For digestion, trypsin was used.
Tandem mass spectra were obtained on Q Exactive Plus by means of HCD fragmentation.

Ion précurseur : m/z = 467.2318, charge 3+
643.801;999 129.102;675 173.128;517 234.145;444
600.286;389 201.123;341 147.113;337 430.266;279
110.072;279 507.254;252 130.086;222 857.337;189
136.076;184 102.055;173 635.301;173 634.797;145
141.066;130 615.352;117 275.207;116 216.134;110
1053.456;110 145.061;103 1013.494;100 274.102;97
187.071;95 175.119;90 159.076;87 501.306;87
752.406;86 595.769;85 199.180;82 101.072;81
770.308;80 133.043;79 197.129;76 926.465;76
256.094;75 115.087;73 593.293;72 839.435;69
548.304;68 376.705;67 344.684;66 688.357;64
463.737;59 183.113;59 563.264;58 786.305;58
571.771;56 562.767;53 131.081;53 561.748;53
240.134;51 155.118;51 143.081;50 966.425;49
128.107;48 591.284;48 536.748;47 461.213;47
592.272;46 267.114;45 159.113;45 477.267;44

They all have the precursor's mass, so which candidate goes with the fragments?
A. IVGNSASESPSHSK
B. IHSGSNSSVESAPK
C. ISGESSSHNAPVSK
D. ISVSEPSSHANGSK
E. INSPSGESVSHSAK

C, namely ISGESSSHNAPVSK.

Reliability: 99%
Peak assignments: {"102.055": "imm E", "110.072": "imm H", "129.102": "y1-H2O", "130.086": "y1-NH3", "145.061": "int. SG", "147.113": "y1", "159.076": "int. GE-CO", "173.128": "a2", "183.113": "b2-H2O", "187.071": "int. GE", "197.129": "int. PV", "201.123": "b2", "216.134": "y2-H2O", "234.145": "y2", "240.134": "b3-H2O", "256.094": "int. SGE-H2O", "274.102": "int. SGE", "376.705": "y7²⁺", "430.266": "y4", "463.737": "y9²⁺", "501.306": "y5", "507.254": "y10²⁺", "562.767": "y11-H2O²⁺", "563.264": "y11-NH3²⁺", "571.771": "y11²⁺", "591.284": "y12-H2O²⁺", "600.286": "y12²⁺", "615.352": "y6", "634.797": "y13-H2O²⁺", "635.301": "y13-H2O²⁺+i", "643.801": "y13²⁺", "752.406": "y7", "839.435": "y8", "926.465": "y9", "1013.494": "y10"}